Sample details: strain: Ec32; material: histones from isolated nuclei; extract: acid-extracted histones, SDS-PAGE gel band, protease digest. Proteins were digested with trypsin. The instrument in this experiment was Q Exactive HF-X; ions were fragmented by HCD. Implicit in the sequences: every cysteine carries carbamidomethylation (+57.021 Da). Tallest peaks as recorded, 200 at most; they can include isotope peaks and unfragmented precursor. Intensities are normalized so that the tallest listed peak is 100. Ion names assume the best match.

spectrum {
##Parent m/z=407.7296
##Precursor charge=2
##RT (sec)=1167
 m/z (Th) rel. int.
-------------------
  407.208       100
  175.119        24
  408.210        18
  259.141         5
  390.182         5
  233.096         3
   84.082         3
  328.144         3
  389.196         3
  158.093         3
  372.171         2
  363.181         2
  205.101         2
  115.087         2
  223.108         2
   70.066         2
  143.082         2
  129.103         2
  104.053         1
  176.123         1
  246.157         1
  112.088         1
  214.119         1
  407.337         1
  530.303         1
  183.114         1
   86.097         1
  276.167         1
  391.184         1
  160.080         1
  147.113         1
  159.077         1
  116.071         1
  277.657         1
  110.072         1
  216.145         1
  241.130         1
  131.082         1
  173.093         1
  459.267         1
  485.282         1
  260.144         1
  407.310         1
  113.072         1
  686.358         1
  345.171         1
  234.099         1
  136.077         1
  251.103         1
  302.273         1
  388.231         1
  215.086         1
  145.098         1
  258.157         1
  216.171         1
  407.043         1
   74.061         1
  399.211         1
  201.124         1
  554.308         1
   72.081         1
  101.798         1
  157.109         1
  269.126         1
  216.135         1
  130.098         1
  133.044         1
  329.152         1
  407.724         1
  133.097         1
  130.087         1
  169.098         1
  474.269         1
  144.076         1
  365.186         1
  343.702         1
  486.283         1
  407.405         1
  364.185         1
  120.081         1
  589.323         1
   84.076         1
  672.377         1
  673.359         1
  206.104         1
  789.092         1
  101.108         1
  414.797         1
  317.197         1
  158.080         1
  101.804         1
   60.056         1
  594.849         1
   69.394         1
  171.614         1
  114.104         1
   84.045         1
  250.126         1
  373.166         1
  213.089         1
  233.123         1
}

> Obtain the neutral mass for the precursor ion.
813.445 Da; that is (m/z − 1.00728) times 2.

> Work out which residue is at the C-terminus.
R (arginine).

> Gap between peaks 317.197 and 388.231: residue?
Gap 71.034: alanine (A), residue mass 71.037.

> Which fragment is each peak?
[(175.119, "y1"), (246.157, "y2"), (317.197, "y3"), (388.231, "y4"), (459.267, "y5"), (530.303, "y6"), (672.377, "y8"), (143.082, "b2"), (214.119, "b3"), (157.109, "y1-H2O"), (158.093, "y1-NH3"), (115.087, "a2"), (112.088, "immonium R-NH3"), (176.123, "y1 isotope")]

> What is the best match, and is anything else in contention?
AAAAAAAAAR
Certainty: secure